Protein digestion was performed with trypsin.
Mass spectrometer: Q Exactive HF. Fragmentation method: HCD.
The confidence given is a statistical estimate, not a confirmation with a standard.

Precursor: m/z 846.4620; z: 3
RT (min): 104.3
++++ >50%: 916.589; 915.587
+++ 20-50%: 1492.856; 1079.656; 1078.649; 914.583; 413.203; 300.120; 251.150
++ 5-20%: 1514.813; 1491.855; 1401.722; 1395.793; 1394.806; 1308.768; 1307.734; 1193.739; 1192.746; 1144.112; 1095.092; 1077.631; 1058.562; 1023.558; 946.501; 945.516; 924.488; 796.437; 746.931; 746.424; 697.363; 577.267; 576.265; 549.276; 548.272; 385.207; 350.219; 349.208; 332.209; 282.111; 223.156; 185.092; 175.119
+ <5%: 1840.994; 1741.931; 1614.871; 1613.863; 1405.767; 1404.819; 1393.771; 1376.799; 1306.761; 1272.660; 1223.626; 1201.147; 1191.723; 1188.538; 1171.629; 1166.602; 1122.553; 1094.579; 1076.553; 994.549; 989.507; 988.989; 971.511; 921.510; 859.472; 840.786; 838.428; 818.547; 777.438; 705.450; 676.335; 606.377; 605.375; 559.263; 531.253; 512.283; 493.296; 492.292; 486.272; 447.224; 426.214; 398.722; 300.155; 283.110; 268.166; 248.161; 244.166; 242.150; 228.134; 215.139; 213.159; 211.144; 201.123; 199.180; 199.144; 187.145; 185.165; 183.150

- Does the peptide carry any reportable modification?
  Yes. Modification entry: carbamidomethylation on H15.

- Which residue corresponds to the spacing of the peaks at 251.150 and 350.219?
  A residue mass of 99.068, that of valine (V), matches the observed gap of 99.069.

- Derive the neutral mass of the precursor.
  Taking the proton mass 1.00728 off the m/z and then multiplying by 3 gives 2536.364 Da.

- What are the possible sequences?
  #1 HLVAEFVQVLETLSH[Carbamidomethyl]DTLVTTK (0.90)

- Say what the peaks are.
  y2+ (248.161), y3+ (349.208), y7+ (777.438), y8+ (971.511), y9+ (1058.562), y10+ (1171.629), y11+ (1272.660), y12+ (1401.722), y13+ (1514.813), y14+ (1613.863), y15+ (1741.931), y16+ (1840.994), y17++ (994.549), y19++ (1094.579), y20++ (1144.112), b2+ (251.150), b3+ (350.219), b6+ (697.363), b7+ (796.437), b7++ (398.722), b8+ (924.488), b9+ (1023.558), b9++ (512.283), b17++ (988.989), b19++ (1095.092), b3-H2O+ (332.209), a2+ (223.156), precursor-NH3+++ (840.786), y14+ iso1 (1614.871)

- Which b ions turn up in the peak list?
  b2, b3, b6, b7, b8, b9, b17 and b19.

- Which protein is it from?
  CCAAT/enhancer-binding protein zeta (CEBPZ, Q03701), residues 341 to 362.